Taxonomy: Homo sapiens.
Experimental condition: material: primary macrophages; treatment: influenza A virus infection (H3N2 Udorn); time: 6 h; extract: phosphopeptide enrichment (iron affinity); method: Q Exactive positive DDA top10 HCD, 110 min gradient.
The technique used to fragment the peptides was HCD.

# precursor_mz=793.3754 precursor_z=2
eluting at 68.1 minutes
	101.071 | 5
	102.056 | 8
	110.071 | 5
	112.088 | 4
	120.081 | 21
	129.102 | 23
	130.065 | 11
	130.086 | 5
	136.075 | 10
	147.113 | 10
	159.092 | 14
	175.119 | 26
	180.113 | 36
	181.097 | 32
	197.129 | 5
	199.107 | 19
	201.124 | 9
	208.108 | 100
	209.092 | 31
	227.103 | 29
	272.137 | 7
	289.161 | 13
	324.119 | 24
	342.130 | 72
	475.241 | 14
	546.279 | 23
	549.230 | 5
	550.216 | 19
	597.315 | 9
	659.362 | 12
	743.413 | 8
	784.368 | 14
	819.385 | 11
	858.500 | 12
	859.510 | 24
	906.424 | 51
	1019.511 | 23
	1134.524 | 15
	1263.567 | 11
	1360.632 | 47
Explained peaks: 175.119 = y1 +R; 289.161 = y2 +N; 475.241 = y3 +W; 546.279 = y4 +A; 659.362 = y5 +I; 906.424 = y7 +SC[+57.0215]; 1019.511 = y8 +I; 1263.567 = y10 +ED; 1360.632 = y11 +P; 272.137 = y2-NH3; 208.108 = b2-H2O; 209.092 = b2-NH3; 549.230 = b5-H2O; 550.216 = b5-NH3; 101.071 = a1; 784.368 = p-H2O++; 199.107 = internal PE-CO; 201.124 = internal IS; 227.103 = internal PE; 324.119 = internal PED-H2O; 342.130 = internal PED; 102.056 = Imm-E; 112.088 = Imm-R-NH3; 159.092 = Imm-W
Leading candidate: QPPEDISC[+57.0215]IAWNR
Chance of being right: 99%
Other possibilities: none
Mods: carbamidomethylation on C8; Molecular formula: C68H104N20O22S; Theoretical neutral mass: 1584.7355 Da; Mass error: +0.5 ppm; Protein: Protein transport protein Sec31A (SEC31A, O94979); Location: 166-178; Organism: Homo sapiens; Order taken from the database: Q1-P2, E4-D5, S7-C8